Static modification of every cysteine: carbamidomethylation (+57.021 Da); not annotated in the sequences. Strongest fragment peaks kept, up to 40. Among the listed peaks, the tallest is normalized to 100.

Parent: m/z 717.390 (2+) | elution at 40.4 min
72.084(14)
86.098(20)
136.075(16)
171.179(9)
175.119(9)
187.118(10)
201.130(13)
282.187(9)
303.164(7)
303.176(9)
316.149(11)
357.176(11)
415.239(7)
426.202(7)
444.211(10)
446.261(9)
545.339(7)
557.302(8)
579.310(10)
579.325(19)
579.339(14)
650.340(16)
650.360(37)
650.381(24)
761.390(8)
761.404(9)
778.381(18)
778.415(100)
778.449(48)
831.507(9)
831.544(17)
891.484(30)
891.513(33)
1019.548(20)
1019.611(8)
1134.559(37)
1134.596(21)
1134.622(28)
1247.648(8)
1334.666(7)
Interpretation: VSLDQIQAYLGAR (confident, 99%)
Modified residues: none
Monoisotopic mass: 1432.7674 Da
Bonds covered: 8 of 12
Precursor neutral mass: 1432.765 Da
Residues whose order the peaks leave open: V1-L3, Y9-L10, G11-A12
Assignments: 175.12: y1 +R; 303.18: y3 +GA; 579.33: y5 +YL; 650.36: y6 +A; 778.42: y7 +Q; 891.51: y8 +I; 446.26: y8^2; 1019.55: y9 +Q; 1134.60: y10 +D; 761.39: y7-NH3; 316.15: internal SLD; 357.18: internal LDQ; 444.21: internal SLDQ; 86.10: L/I immonium; 136.08: Y immonium

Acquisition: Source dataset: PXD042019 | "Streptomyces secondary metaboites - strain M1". The material is from Streptomyces globisporus. Sample details: strain: M1 (rhizosphere isolate); material: mycelium (intracellular proteins); time: 3 days; extract: tryptic/Lys-C peptides of TCA-precipitated protein. Protein digestion was performed with trypsin. Data acquired on TripleTOF 5600.